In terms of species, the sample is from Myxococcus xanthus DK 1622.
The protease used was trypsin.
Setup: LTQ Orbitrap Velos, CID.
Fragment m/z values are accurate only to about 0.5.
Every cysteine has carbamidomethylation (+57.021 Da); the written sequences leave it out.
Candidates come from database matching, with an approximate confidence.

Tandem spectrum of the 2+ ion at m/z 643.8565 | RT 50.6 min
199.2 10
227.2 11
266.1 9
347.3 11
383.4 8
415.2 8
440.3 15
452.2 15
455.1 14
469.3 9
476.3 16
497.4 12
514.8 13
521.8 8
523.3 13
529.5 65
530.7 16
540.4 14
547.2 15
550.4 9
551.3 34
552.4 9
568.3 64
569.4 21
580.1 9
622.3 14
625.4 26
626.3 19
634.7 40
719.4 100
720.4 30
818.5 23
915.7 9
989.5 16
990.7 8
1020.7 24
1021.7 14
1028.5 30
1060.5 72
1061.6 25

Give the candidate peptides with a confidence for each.
#1 LIAGNVATAEATR (0.99)

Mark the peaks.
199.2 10 a2
227.2 11 b2
266.1 9 unknown
347.3 11 y3
383.4 8 unknown
415.2 8 unknown
440.3 15 unknown
452.2 15 b5-NH3
455.1 14 unknown
469.3 9 b5
476.3 16 y4
497.4 12 unknown
514.8 13 unknown
521.8 8 unknown
523.3 13 unknown
529.5 65 unknown
530.7 16 unknown
540.4 14 unknown
547.2 15 y5
550.4 9 b6-H2O
551.3 34 b6-NH3
552.4 9 b6-NH3 isotope
568.3 64 b6
569.4 21 b6 isotope
580.1 9 unknown
622.3 14 b7-NH3
625.4 26 unknown
626.3 19 unknown
634.7 40 prec-H2O++
719.4 100 y7
720.4 30 y7 isotope
818.5 23 y8
915.7 9 unknown
989.5 16 y10
990.7 8 unknown
1020.7 24 unknown
1021.7 14 unknown
1028.5 30 unknown
1060.5 72 y11
1061.6 25 y11 isotope

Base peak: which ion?
m/z 719.4 represents y7, namely the last 7 residues (ATAEATR), charge 1+.

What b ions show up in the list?
b2, b5 and b6.